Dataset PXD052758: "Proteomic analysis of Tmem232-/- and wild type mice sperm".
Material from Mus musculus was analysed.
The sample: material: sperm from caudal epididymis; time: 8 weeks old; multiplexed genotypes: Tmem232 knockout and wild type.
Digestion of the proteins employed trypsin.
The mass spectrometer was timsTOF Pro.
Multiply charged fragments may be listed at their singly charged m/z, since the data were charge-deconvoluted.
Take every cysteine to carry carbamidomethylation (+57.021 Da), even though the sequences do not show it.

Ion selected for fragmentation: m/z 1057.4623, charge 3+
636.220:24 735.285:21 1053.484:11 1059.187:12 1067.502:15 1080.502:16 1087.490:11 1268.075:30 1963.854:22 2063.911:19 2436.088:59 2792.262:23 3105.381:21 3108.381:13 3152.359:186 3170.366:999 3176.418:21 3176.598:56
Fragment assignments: 3170.366 p, 2436.088 y21, 1268.075 y22 2+, 636.220 b5, 1963.854 y17, 735.285 b6
Putative peptide: M(ox)TEEEVEMLVAGHEDSN(deam)GCINYEELVR
Estimated probability: 35%
Competing matches: M(ox)TEEEVEMLVAGHEDSNGCIN(deam)YEELVR [10%]